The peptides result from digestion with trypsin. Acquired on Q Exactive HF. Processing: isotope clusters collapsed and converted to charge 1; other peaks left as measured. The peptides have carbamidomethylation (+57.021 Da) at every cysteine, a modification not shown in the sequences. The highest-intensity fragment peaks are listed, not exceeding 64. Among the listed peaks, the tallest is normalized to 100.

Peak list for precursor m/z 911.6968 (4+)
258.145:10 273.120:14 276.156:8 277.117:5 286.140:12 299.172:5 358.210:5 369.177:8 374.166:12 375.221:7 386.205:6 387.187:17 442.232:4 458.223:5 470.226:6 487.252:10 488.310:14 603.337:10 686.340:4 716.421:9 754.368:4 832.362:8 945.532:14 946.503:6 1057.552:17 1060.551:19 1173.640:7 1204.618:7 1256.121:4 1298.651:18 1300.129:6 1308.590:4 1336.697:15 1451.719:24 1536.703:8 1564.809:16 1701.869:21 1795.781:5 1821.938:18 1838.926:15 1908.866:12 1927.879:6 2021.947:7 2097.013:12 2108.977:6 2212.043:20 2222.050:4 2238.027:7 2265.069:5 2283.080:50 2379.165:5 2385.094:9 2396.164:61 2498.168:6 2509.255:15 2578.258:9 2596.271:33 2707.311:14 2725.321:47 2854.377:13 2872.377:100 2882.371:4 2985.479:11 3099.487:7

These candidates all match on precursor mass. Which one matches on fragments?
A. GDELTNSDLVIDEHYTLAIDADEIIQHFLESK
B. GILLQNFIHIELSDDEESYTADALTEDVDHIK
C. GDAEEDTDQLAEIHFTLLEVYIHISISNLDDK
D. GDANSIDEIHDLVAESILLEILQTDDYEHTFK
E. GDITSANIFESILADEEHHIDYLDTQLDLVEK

GDITSANIFESILADEEHHIDYLDTQLDLVEK, listed as E. The number of matched b and y ions is 0 for A, 1 for B, 1 for C, 0 for D and 26 for E.

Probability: 99%
Assignments: a3 at 258.145, int SAN at 273.120, y2 at 276.156, int FE at 277.117, b3 at 286.140, int ANI at 299.172, b4-H2O at 369.177, int TSAN at 374.166, y3 at 375.221, int SANI at 386.205, b4 at 387.187, int LDTQ at 458.223, y4 at 488.310, y5 at 603.337, y6 at 716.421, b8-H2O at 754.368, y8 at 945.532, y9 at 1060.551, y10 at 1173.640, y22²⁺ at 1298.651, y11 at 1336.697, y12 at 1451.719, y13 at 1564.809, y14 at 1701.869, y15 at 1838.926, y17 at 2097.013, y18 at 2212.043, y19-H2O at 2265.069, y19 at 2283.080, y20-NH3 at 2379.165, y20 at 2396.164, y21 at 2509.255, y22-H2O at 2578.258, y22 at 2596.271, y23-H2O at 2707.311, y23 at 2725.321, y24-H2O at 2854.377, y24 at 2872.377, y25 at 2985.479, y26 at 3099.487